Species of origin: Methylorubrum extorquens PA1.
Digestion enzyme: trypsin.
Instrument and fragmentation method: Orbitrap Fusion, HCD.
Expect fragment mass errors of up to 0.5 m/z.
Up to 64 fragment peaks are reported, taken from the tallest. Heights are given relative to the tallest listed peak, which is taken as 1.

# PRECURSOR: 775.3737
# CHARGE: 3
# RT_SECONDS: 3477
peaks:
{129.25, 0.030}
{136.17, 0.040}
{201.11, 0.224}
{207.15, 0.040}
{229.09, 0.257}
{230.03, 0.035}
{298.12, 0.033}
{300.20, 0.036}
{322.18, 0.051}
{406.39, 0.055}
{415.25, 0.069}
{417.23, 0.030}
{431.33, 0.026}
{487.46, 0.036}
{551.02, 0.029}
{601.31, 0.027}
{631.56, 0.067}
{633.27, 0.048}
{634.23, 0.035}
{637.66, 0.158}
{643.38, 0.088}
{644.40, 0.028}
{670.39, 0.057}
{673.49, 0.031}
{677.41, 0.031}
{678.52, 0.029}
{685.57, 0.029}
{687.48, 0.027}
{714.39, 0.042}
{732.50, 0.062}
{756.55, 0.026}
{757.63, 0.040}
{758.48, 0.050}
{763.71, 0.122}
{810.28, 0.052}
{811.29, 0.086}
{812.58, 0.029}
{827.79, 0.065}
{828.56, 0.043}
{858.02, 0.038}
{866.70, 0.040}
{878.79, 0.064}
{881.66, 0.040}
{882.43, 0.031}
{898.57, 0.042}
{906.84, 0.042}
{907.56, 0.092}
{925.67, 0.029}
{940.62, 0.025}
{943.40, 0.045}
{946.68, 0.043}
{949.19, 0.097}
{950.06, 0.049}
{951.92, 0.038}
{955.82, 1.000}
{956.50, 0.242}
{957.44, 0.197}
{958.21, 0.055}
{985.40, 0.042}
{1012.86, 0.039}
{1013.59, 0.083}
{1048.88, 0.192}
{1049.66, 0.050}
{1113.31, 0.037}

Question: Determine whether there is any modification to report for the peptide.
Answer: No modification to report.

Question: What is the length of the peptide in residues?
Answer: It has 22 residues.

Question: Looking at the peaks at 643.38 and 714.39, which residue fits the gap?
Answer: The peaks are 71.01 apart, matching alanine (A) with residue mass 71.04.

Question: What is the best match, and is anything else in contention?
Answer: VEADPGTEWRPFGAPAPEGQGR
Estimated confidence: almost certain, 99%
Other candidates: none found

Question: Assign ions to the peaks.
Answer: 417.23 [y4], 643.38 [y6 +PE], 322.18 [y6²⁺], 714.39 [y7 +A], 811.29 [y8 +P], 763.71 [y14²⁺], 955.82 [y18²⁺], 637.66 [y18³⁺], 1048.88 [y20²⁺ +AD], 1113.31 [y21²⁺ +E], 229.09 [b2 +VE], 300.20 [b3 +A], 415.25 [b4 +D], 985.40 [b9], 201.11 [a2], 644.40 [y6 M+1]